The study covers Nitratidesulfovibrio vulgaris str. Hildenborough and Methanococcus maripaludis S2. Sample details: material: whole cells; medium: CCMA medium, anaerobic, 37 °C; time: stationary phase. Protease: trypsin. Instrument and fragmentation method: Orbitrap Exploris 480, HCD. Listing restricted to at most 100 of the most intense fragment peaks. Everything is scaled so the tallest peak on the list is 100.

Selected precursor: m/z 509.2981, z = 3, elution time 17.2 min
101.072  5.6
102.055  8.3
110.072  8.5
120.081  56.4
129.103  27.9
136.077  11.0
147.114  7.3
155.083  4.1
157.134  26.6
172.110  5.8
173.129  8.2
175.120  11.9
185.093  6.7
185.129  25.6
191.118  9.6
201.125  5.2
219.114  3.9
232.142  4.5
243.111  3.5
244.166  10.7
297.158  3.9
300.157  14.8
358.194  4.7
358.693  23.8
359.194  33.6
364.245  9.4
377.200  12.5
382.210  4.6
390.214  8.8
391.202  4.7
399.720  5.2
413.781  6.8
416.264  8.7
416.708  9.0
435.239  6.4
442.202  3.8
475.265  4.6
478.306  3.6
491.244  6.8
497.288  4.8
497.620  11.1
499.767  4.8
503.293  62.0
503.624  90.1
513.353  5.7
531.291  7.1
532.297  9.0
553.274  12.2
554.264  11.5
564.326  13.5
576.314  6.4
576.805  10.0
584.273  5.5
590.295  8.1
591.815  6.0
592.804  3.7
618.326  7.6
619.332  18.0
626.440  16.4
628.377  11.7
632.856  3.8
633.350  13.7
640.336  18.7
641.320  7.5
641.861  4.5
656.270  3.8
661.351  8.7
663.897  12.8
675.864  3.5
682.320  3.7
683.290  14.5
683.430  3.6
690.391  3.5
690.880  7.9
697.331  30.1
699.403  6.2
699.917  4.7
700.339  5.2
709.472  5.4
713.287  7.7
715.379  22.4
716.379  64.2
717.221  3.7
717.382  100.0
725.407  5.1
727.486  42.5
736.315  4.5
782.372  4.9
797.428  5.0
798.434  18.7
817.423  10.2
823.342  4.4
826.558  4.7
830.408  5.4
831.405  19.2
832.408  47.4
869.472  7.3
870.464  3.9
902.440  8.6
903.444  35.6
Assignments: 147.114 y1 +K, 244.166 y2 +P, 513.353 y4 +RL, 626.440 y5 +L, 727.486 y6 +T, 364.245 y6 2+, 826.558 y7 +V, 413.781 y7 2+, 478.306 y8 2+ +E, 564.326 y10 2+ +GD, 628.377 y11 2+ +K, 663.897 y12 2+ +A, 699.403 y13 2+ +A, 700.339 b7, 641.861 b12 2+, 690.391 b13 2+ +P, 129.103 y1-H2O, 709.472 y6-H2O, 382.210 b4-NH3, 191.118 b4-H2O 2+, 553.274 b6-H2O, 554.264 b6-NH3, 682.320 b7-H2O, 782.372 b8-NH3, 391.202 b8-H2O 2+, 576.314 b11-H2O 2+, 576.805 b11-NH3 2+, 632.856 b12-H2O 2+, 633.350 b12-NH3 2+, 101.072 a1, 172.110 a2, 503.293 p-H2O 3+, 503.624 p-NH3 3+, 102.055 Imm-E
Proposed peptide: QAAKGDEVTLRLPK, probability 99%
Molecular formula: C66H116N20O21; Mass error: +6.6 ppm; Matched intensity: 34%; Backbone bonds with an ion: 11 of 13; Organism: Nitratidesulfovibrio vulgaris
Likely co-fragmented peptide: IADPSDALGR, 2+, precursor 507.77. Ions: 175.120 y1, 185.129 b2, 232.142 y2, 300.157 b3, 416.264 y4, 531.291 y5, 618.326 y6, 715.379 y7, 830.408 y8